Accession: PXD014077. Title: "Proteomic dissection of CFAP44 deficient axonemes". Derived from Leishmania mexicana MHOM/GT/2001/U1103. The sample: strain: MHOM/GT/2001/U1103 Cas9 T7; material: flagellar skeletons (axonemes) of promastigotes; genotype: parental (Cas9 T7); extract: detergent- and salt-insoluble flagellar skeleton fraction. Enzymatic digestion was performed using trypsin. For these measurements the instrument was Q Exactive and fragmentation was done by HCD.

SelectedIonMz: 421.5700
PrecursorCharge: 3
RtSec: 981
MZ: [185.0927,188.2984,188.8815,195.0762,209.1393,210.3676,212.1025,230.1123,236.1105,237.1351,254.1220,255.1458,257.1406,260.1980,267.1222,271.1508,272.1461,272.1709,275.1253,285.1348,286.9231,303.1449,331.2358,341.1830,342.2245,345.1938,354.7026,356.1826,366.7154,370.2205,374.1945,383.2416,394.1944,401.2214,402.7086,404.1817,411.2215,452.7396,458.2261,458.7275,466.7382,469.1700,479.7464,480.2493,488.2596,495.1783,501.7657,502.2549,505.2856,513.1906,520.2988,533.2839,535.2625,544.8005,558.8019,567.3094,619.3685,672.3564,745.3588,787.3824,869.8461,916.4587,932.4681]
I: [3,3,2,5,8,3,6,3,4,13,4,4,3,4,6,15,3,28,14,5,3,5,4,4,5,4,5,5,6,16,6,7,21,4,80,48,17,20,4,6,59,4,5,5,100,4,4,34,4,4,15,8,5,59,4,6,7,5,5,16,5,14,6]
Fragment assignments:
  260.1980 y2 +LK
  331.2358 y3 +A
  271.1508 b2 +RN
  370.2205 b3 +V
  533.2839 b4 +Y
  345.1938 b5++ +R
  402.7086 b6++ +D
  932.4681 b7 +Q
  466.7382 b7++
  502.2549 b8++ +A
  558.8019 b9++ +L
  488.2596 y8-NH3++
  544.8005 y9-H2O++
  254.1220 b2-NH3
  672.3564 b5-NH3
  787.3824 b6-NH3
  394.1944 b6-NH3++
  458.2261 b7-NH3++
  342.2245 a3
  505.2856 a4
Best candidate: RNVYRDQALK
Conf.: firm, 99%
Modified residues: none
Share of listed intensity explained: 58%
Bonds covered: 8 of 9
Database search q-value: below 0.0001
Source protein: Dynein heavy chain (LMXM_13_1650, E9API9)
Order not fixed by the main ion series: R1-N2